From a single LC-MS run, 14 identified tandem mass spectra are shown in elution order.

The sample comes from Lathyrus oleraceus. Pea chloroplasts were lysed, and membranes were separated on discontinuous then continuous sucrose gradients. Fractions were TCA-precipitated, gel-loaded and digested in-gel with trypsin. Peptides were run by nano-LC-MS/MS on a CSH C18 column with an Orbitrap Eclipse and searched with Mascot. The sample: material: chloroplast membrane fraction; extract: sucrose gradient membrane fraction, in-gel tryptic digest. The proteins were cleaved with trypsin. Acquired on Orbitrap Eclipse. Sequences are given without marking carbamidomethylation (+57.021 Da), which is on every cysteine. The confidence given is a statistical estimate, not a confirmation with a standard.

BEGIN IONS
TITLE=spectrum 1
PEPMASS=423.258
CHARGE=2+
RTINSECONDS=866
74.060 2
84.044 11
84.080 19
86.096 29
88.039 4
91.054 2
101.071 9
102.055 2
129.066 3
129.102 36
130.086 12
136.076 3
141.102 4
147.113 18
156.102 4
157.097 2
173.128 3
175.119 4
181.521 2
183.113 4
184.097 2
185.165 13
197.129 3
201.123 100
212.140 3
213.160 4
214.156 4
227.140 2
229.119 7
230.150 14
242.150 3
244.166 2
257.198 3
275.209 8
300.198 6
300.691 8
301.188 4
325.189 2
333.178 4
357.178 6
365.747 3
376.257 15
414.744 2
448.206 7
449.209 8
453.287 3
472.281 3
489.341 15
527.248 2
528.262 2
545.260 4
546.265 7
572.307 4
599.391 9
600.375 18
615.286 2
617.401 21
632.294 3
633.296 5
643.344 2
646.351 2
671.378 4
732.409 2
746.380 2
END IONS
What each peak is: 147.113 y1 | 275.209 y2 | 376.257 y3 | 489.341 y4 | 617.401 y5 | 365.747 y6^2+ | 229.119 b2 | 357.178 b3 | 129.102 y1-18 | 130.086 y1-17 | 257.198 y2-18 | 599.391 y5-18 | 600.375 y5-17 | 300.198 y5-18^2+ | 300.691 y5-17^2+ | 88.039 a1 | 201.123 a2 | 414.744 precursor-17^2+ | 212.140 internal TK-18 | 214.156 internal IQ-28 | 230.150 internal TK | 242.150 internal IQ | 74.060 T immonium | 84.044 Q-17 immonium | 84.080 K-17 immonium | 86.096 L/I immonium | 101.071 Q immonium
Match: DIQITKK, 0.99
Explained intensity: 74%
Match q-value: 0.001
Neutral mass: 844.501 Da

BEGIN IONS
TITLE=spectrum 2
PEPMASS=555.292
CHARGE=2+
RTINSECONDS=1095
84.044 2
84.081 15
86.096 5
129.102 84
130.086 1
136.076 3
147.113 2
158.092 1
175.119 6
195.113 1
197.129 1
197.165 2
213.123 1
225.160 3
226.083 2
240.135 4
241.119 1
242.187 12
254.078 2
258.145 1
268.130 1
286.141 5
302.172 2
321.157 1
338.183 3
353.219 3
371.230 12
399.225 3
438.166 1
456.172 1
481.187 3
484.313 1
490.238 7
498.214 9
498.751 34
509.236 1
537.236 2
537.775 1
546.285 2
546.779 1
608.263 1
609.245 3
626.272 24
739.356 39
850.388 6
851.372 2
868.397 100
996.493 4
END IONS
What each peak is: 175.119 y1 | 338.183 y2 | 498.214 y3 | 626.272 y4 | 739.356 y5 | 868.397 y6 | 996.493 y7 | 498.751 y7^2+ | 242.187 b2 | 371.230 b3 | 484.313 b4 | 158.092 y1-17 | 321.157 y2-17 | 481.187 y3-17 | 608.263 y4-18 | 609.245 y4-17 | 850.388 y6-18 | 851.372 y6-17 | 490.238 y7-17^2+ | 225.160 b2-17 | 353.219 b3-18 | 546.285 precursor-18^2+ | 546.779 precursor-17^2+ | 240.135 internal KE-18 | 258.145 internal KE | 84.044 E-18 immonium | 84.081 K-17 immonium | 86.096 L/I immonium | 136.076 Y immonium
Match: LKEIQCYR, 0.99
Explained intensity: 73%
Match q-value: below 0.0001
Neutral mass: 1108.569 Da

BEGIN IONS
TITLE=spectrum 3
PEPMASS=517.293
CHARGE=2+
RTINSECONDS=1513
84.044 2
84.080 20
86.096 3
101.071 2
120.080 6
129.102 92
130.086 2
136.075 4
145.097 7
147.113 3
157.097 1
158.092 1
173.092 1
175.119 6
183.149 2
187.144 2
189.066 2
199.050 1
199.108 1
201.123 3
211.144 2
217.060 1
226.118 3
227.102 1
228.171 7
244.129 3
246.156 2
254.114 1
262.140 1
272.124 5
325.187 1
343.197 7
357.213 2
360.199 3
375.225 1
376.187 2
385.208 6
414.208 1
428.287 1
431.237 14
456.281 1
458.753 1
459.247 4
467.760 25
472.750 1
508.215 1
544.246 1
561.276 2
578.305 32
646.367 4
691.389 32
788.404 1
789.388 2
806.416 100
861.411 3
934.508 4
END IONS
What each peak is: 175.119 y1 | 246.156 y2 | 360.199 y3 | 431.237 y4 | 578.305 y5 | 691.389 y6 | 806.416 y7 | 934.508 y8 | 467.760 y8^2+ | 228.171 b2 | 343.197 b3 | 456.281 b4 | 158.092 y1-17 | 414.208 y4-17 | 561.276 y5-17 | 788.404 y7-18 | 789.388 y7-17 | 458.753 y8-18^2+ | 459.247 y8-17^2+ | 211.144 b2-17 | 325.187 b3-18 | 428.287 a4 | 244.129 internal KD | 357.213 internal KDL | 376.187 internal DLF | 84.080 K-17 immonium | 86.096 L/I immonium | 120.080 F immonium
Match: VKDLFANAR, 0.99
Explained intensity: 65%
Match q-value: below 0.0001
Neutral mass: 1032.571 Da

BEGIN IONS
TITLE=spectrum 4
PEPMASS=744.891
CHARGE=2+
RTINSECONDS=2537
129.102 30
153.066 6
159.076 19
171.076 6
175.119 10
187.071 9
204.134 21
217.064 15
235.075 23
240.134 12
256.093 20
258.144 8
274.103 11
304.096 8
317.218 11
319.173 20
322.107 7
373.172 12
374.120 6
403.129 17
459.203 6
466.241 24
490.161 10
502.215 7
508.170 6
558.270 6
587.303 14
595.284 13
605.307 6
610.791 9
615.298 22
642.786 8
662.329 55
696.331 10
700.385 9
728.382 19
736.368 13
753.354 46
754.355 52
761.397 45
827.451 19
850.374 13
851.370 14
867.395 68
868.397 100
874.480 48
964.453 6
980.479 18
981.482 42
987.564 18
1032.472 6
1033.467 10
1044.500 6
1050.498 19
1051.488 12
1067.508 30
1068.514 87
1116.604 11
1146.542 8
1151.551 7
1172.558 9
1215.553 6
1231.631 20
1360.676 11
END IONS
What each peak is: 204.134 y2 | 317.218 y3 | 605.307 y5 | 662.329 y6 | 761.397 y7 | 874.480 y8 | 987.564 y9 | 1116.604 y10 | 1231.631 y11 | 1360.676 y12 | 258.144 b2 | 373.172 b3 | 502.215 b4 | 615.298 b5 | 728.382 b6 | 827.451 b7 | 1044.500 b9 | 1172.558 b10 | 129.102 y1-18 | 240.134 b2-18 | 587.303 a5 | 700.385 a6 | 374.120 internal EDE | 459.203 internal GCQL
Match: KEDEIIVGCQLGK, 0.99
Explained intensity: 34%
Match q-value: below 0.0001
Neutral mass: 1487.767 Da
Probable co-eluting peptide: DASM[Oxidation]SLNGTEFGSR, 2+, precursor 744.33. Ions: 175.119 y1 | 187.071 b2 | 274.103 b3 | 319.173 y3 | 466.241 y4 | 508.170 b5 | 595.284 y5 | 696.331 y6 | 753.354 y7 | 867.395 y8 | 980.479 y9 | 1067.508 y10

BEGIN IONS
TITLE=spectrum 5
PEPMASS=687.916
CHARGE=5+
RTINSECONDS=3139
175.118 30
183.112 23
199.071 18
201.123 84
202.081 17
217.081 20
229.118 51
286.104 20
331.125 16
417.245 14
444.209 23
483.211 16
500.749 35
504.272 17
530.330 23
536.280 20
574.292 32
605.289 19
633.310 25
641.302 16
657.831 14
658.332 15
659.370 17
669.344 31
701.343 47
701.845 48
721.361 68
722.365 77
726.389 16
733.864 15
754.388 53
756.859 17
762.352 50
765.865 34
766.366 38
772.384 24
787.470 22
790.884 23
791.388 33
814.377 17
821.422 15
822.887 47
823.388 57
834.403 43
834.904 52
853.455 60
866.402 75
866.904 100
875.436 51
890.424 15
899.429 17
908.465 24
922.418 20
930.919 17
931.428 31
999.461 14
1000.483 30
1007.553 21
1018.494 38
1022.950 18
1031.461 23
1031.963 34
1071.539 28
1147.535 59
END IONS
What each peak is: 175.118 y1 | 417.245 y3 | 530.330 y4 | 659.370 y5 | 787.470 y6 | 536.280 y8^2+ | 657.831 y10^2+ | 701.343 y11^2+ | 765.865 y12^2+ | 822.887 y13^2+ | 866.402 y14^2+ | 930.919 y15^2+ | 1031.461 y17^2+ | 229.118 b2 | 641.302 b6 | 754.388 b7 | 853.455 b8 | 1000.483 b9 | 500.749 b9^2+ | 1071.539 b10 | 669.344 y11-64^2+ | 733.864 y12-64^2+ | 756.859 y12-18^2+ | 790.884 y13-64^2+ | 814.377 y13-17^2+ | 834.403 y14-64^2+ | 922.418 y15-17^2+ | 999.461 y17-64^2+ | 1022.950 y17-17^2+ | 201.123 a2 | 726.389 a7 | 331.125 internal ESN | 658.332 y10^2+ isotope | 701.845 y11^2+ isotope | 766.366 y12^2+ isotope | 791.388 y13-64^2+ isotope | 823.388 y13^2+ isotope | 834.904 y14-64^2+ isotope | 866.904 y14^2+ isotope | 931.428 y15^2+ isotope | 1031.963 y17^2+ isotope
Match: VEAFHGLVM[Oxidation]ASSESNESNESNEHM[Oxidation]KELLER, 0.99
Explained intensity: 67%
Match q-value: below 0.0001
Neutral mass: 3434.544 Da

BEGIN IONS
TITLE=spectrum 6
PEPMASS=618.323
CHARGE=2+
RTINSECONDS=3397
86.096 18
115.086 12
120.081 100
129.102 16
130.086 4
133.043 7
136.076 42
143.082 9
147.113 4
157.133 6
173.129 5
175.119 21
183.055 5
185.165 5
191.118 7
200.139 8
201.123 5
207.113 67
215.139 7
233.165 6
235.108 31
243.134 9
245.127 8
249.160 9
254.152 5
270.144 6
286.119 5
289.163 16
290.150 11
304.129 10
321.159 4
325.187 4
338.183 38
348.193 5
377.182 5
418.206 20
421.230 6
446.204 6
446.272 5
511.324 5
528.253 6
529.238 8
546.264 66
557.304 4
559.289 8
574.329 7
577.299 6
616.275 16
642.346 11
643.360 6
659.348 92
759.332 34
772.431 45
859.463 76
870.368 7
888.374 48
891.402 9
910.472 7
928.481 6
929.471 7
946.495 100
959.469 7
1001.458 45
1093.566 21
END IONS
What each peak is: 175.119 y1 | 289.163 y2 | 418.206 y3 | 546.264 y4 | 659.348 y5 | 772.431 y6 | 859.463 y7 | 946.495 y8 | 1093.566 y9 | 143.082 b2 | 290.150 b3 | 377.182 b4 | 577.299 b6 | 528.253 y4-18 | 529.238 y4-17 | 421.230 y7-18^2+ | 928.481 y8-18 | 446.204 b5-18 | 559.289 b6-18 | 929.471 b9-18 | 115.086 a2 | 173.129 internal SL-28 | 201.123 internal SL | 207.113 internal FS-28 | 235.108 internal FS | 86.096 L/I immonium | 120.081 F immonium
Match: AAFSSLIQENR, 0.99
Explained intensity: 64%
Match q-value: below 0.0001
Neutral mass: 1234.631 Da

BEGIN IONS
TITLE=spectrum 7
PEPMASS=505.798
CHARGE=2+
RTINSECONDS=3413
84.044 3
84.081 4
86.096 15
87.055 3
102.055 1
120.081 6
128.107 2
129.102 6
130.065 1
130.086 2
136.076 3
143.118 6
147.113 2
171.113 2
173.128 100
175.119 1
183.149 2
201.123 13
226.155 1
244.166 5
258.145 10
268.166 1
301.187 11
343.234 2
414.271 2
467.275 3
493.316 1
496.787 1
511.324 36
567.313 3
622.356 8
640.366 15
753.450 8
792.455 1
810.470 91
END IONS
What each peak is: 147.113 y1 | 244.166 y2 | 301.187 y3 | 414.271 y4 | 511.324 y5 | 640.366 y6 | 753.450 y7 | 810.470 y8 | 201.123 b2 | 258.145 b3 | 129.102 y1-18 | 130.086 y1-17 | 226.155 y2-18 | 622.356 y6-18 | 792.455 y8-18 | 173.128 a2 | 143.118 internal LG-28 | 171.113 internal LG | 268.166 internal PLG | 84.044 E-18 immonium | 84.081 K-17 immonium | 86.096 L/I immonium | 102.055 E immonium
Match: SLGLEPLGPK, 0.99
Explained intensity: 92%
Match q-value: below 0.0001
Neutral mass: 1009.581 Da

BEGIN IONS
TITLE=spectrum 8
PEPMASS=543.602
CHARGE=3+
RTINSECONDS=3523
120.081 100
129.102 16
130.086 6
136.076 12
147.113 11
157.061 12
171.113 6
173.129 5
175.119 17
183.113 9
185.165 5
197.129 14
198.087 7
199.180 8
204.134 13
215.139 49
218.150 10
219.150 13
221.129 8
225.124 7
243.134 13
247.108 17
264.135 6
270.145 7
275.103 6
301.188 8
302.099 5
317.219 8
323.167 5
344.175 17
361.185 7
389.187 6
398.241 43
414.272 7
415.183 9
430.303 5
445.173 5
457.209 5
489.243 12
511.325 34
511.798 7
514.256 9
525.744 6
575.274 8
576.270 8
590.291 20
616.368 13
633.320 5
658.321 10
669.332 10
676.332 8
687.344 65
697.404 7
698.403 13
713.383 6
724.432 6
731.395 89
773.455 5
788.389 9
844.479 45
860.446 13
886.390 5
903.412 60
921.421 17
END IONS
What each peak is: 175.119 y1 | 361.185 y3 | 489.243 y4 | 590.291 y5 | 687.344 y6 | 344.175 y6^2+ | 788.389 y7 | 275.103 b2-17 | 576.270 b5-17 | 676.332 b6-18 | 264.135 a2 | 120.081 F immonium | 136.076 Y immonium
Match: QYTSLTFTPTQADR, 0.99
Explained intensity: 29%
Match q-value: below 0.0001
Neutral mass: 1627.784 Da

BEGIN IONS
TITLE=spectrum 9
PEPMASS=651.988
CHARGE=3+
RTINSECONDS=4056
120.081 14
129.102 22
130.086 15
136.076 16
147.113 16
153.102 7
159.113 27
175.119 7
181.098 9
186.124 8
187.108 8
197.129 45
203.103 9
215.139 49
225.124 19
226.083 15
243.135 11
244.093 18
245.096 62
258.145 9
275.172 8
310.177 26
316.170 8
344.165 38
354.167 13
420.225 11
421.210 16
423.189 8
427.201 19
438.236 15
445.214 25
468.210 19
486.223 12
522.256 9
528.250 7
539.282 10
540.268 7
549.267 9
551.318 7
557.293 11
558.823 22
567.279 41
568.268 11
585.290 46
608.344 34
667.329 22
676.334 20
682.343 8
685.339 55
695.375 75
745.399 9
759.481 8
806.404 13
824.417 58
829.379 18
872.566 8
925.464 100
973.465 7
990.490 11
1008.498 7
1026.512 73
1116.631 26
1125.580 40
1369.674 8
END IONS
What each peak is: 147.113 y1 | 310.177 y2 | 438.236 y3 | 551.318 y4 | 608.344 y5 | 695.375 y6 | 824.417 y7 | 925.464 y8 | 1026.512 y9 | 1125.580 y10 | 1369.674 y12 | 685.339 y12^2+ | 243.135 b2 | 486.223 b4 | 585.290 b5 | 682.343 b6 | 829.379 b7 | 129.102 y1-18 | 130.086 y1-17 | 420.225 y3-18 | 421.210 y3-17 | 806.404 y7-18 | 1008.498 y9-18 | 676.334 y12-18^2+ | 225.124 b2-18 | 354.167 b3-18 | 468.210 b4-18 | 567.279 b5-18 | 568.268 b5-17 | 215.139 a2 | 557.293 a5 | 197.129 internal VP | 203.103 internal TT | 226.083 internal EN-18 | 244.093 internal EN | 245.096 internal PM[Oxidation] | 258.145 internal SGL | 344.165 internal VPM[Oxidation] | 445.214 internal PM[Oxidation]VT | 136.076 Y immonium
Match: ELENVPM[Oxidation]VTTESGLQYK, 0.99
Explained intensity: 80%
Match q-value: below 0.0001
Neutral mass: 1952.942 Da

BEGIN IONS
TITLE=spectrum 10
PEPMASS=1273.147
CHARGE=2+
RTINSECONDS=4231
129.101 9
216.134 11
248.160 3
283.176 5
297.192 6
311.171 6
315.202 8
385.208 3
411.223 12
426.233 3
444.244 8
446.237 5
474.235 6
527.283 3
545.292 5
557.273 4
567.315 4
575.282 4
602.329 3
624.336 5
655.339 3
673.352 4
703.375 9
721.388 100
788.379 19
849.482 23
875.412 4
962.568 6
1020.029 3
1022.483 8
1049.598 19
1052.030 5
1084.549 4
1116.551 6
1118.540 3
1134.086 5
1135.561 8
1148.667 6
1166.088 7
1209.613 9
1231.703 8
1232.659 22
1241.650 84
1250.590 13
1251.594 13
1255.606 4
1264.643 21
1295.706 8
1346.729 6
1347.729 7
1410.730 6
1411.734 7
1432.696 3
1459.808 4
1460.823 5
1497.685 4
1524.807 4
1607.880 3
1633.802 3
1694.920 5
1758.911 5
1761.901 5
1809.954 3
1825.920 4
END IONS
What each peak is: 248.160 y2 | 411.223 y3 | 567.315 y5 | 624.336 y6 | 721.388 y7 | 849.482 y8 | 962.568 y9 | 1049.598 y10 | 1148.667 y11 | 1295.706 y12 | 1410.730 y13 | 216.134 b2 | 315.202 b3 | 444.244 b4 | 545.292 b5 | 673.352 b6 | 788.379 b7 | 875.412 b8 | 1022.483 b9 | 1135.561 b10 | 1250.590 b11 | 129.101 y1-18 | 703.375 y7-18 | 1231.703 y12-64 | 1346.729 y13-64 | 1459.808 y14-64 | 297.192 b3-18 | 426.233 b4-18 | 527.283 b5-18 | 655.339 b6-18 | 1118.540 b10-17 | 1432.696 b13-64 | 1264.643 precursor-17^2+ | 283.176 internal KPG | 311.171 internal PGGV | 474.235 internal PGGVY | 575.282 internal PGGVYT | 1251.594 b11 isotope | 1347.729 y13-64 isotope | 1411.734 y13 isotope | 1460.823 y14-64 isotope
Match: SKVETQDSFLDM[Oxidation]VSLKPGGVYTK, 0.99
Explained intensity: 67%
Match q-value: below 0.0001
Neutral mass: 2544.279 Da

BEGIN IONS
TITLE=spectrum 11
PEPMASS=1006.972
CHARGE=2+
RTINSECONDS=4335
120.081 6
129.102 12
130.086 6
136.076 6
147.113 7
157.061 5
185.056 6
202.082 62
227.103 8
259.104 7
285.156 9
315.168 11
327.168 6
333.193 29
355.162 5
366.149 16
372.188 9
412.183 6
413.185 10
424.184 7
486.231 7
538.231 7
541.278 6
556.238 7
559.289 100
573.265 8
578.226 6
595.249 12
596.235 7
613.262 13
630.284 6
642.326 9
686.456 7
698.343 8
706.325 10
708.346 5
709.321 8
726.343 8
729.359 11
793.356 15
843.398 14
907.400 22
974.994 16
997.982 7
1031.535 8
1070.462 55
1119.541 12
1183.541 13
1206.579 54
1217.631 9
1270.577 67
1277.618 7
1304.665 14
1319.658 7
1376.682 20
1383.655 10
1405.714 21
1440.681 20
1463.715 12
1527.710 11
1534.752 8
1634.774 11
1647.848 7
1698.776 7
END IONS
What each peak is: 147.113 y1 | 333.193 y2 | 559.289 y4 | 706.325 y5 | 793.356 y6 | 907.400 y7 | 1070.462 y8 | 1183.541 y9 | 1270.577 y10 | 1383.655 y11 | 1440.681 y12 | 1527.710 y13 | 1698.776 y15 | 202.082 b2 | 315.168 b3 | 372.188 b4 | 486.231 b5 | 573.265 b6 | 630.284 b7 | 129.102 y1-18 | 130.086 y1-17 | 541.278 y4-18 | 642.326 y5-64 | 729.359 y6-64 | 843.398 y7-64 | 1119.541 y9-64 | 1206.579 y10-64 | 1319.658 y11-64 | 1376.682 y12-64 | 1463.715 y13-64 | 1634.774 y15-64 | 185.056 b2-17 | 355.162 b4-17 | 556.238 b6-17 | 613.262 b7-17 | 726.343 b8-17 | 227.103 internal PE | 259.104 internal GNS | 285.156 internal NIG | 413.185 internal PEW | 136.076 Y immonium
Match: SNIGNSGISIYNSM[Oxidation]PEWK, 0.99
Explained intensity: 78%
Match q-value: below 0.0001
Neutral mass: 2011.929 Da

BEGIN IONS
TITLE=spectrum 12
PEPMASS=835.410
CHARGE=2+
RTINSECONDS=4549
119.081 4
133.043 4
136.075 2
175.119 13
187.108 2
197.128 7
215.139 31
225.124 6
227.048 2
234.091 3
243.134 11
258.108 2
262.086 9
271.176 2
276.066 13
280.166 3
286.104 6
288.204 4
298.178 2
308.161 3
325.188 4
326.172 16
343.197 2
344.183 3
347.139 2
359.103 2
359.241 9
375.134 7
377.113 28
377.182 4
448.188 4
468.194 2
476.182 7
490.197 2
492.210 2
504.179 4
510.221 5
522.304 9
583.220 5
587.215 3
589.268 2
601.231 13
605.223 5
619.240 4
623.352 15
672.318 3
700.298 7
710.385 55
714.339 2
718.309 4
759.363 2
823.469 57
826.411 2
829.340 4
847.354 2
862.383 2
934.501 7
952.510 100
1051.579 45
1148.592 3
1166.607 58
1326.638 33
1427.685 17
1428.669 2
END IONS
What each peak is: 175.119 y1 | 288.204 y2 | 359.241 y3 | 522.304 y4 | 623.352 y5 | 710.385 y6 | 823.469 y7 | 952.510 y8 | 1051.579 y9 | 1166.607 y10 | 1326.638 y11 | 1427.685 y12 | 243.134 b2 | 344.183 b3 | 619.240 b5 | 718.309 b6 | 847.354 b7 | 271.176 y2-17 | 934.501 y8-18 | 1148.592 y10-18 | 225.124 b2-18 | 326.172 b3-18 | 601.231 b5-18 | 700.298 b6-18 | 829.340 b7-18 | 215.139 a2 | 826.411 precursor-18^2+ | 234.091 internal TC-28 | 262.086 internal TC | 276.066 internal CD | 359.103 internal TCD-18 | 375.134 internal CDV | 377.113 internal TCD | 476.182 internal TCDV | 490.197 internal LTCD | 504.179 internal CDVE | 133.043 C(cam) immonium | 136.075 Y immonium
Match: ELTCDVELSTYAIR, 0.99
Explained intensity: 88%
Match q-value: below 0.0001
Neutral mass: 1668.805 Da

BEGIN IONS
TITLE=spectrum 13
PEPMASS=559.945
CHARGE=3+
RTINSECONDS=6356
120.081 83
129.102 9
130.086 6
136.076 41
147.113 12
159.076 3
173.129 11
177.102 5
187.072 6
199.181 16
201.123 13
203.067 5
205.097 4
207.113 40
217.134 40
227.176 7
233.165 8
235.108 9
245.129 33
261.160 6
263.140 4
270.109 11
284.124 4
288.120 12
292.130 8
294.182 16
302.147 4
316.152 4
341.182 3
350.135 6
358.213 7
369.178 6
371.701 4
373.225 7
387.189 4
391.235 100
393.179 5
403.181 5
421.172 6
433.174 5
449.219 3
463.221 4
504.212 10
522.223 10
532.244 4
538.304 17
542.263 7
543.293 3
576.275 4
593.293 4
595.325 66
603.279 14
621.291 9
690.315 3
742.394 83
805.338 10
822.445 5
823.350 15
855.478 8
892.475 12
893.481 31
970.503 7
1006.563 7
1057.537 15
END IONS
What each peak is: 147.113 y1 | 294.182 y2 | 391.235 y3 | 538.304 y4 | 595.325 y5 | 742.394 y6 | 371.701 y6^2+ | 855.478 y7 | 970.503 y8 | 1057.537 y9 | 235.108 b2 | 292.130 b3 | 421.172 b4 | 522.223 b5 | 621.291 b6 | 823.350 b8 | 129.102 y1-18 | 130.086 y1-17 | 373.225 y3-18 | 504.212 b5-18 | 603.279 b6-18 | 690.315 b7-18 | 805.338 b8-18 | 207.113 a2 | 393.179 a4 | 593.293 a6 | 159.076 internal GE-28 | 173.129 internal TV-28 | 177.102 internal FG-28 | 187.072 internal GE | 201.123 internal TV | 203.067 internal SD | 205.097 internal FG | 217.134 internal FP-28 | 233.165 internal IF-28 | 245.129 internal FP | 261.160 internal IF | 270.109 internal GET-18 | 288.120 internal GET | 316.152 internal SDI | 350.135 internal YGE | 387.189 internal GETV | 403.181 internal TVSD | 449.219 internal FGFP | 463.221 internal SDIF | 120.081 F immonium | 136.076 Y immonium
Match: AYGETVSDIFGFPFK, 0.99
Explained intensity: 86%
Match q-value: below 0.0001
Neutral mass: 1676.813 Da

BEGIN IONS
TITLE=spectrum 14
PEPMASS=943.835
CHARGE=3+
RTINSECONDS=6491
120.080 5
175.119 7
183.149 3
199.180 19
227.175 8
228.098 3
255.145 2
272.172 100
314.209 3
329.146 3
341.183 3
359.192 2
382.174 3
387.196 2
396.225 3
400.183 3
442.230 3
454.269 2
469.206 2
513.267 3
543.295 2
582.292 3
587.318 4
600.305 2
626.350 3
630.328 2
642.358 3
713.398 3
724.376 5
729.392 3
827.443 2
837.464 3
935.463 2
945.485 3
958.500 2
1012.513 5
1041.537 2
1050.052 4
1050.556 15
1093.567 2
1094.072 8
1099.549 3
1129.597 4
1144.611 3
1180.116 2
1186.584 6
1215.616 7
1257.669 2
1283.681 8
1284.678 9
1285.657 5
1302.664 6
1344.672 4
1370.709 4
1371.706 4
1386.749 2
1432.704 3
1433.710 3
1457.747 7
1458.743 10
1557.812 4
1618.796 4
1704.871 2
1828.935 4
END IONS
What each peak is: 175.119 y1 | 272.172 y2 | 387.196 y3 | 587.318 y5 | 724.376 y6 | 837.464 y7 | 543.295 y9^2+ | 1283.681 y11 | 1370.709 y12 | 1457.747 y13 | 1050.052 y19^2+ | 1093.567 y20^2+ | 227.175 b2 | 314.209 b3 | 255.145 y2-17 | 1041.537 y19-17^2+ | 454.269 b5-18 | 626.350 b7-18 | 1828.935 b19-17 | 199.180 a2 | 359.192 internal ISSA | 396.225 internal PIGQ | 642.358 internal PIGQFV | 120.080 F immonium | 1284.678 y11 isotope | 1371.706 y12 isotope | 1458.743 y13 isotope
Match: LISSATASPIGQFVSSPTTFLHSIDPR, 0.99
Explained intensity: 62%
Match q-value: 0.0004
Neutral mass: 2828.483 Da